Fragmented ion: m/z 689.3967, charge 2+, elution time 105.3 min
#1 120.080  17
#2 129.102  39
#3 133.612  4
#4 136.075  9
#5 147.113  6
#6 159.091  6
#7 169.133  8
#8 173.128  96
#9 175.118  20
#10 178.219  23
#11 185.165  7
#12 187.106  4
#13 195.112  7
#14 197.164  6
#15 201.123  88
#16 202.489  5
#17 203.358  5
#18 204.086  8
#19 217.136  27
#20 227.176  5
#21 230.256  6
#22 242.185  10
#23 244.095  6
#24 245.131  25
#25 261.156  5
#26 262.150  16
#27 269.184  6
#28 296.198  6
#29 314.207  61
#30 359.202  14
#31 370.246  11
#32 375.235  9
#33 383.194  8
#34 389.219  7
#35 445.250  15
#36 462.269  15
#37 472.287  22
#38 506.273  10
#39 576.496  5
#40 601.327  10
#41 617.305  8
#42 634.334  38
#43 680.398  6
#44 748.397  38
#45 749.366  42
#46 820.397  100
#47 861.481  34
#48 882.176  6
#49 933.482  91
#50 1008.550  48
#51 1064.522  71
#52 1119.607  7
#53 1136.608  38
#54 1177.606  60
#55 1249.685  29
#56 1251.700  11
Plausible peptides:
- KLQFLFELPSR	99%
Share of listed intensity explained: 25%; Bonds covered: 10 of 10; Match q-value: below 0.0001; Source protein: Vacuolar protein sorting-associated protein 51 homolog (VPS51, Q9UID3); Protein positions: 176-186
Identified fragments:
175.118,y_1
262.150,y_2
359.202,y_3
472.287,y_4
601.327,y_5
748.397,y_6
861.481,y_7
1008.550,y_8
1136.608,y_9
1249.685,y_10
242.185,b_2
370.246,b_3
680.398,prec-H2O^2
389.219,internal LQF
120.080,Imm-F
Probably co-isolated: TVLMLADQMISR [z=2] - b_2 201.123, b_3 314.207, y_3 375.235, b_4 445.250, y_4 506.273, y_5 634.334, y_7 820.397, y_8 933.482, y_9 1064.522, y_10 1177.606

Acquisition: The sample derives from Homo sapiens. Conditions of this sample: material: retinal pigment epithelium, organelle-enriched fraction; clinical group: early AMD (Minnesota Grading System stage 2). Digestion was done with trypsin. The mass spectrometer used for acquisition was Orbitrap Fusion Lumos.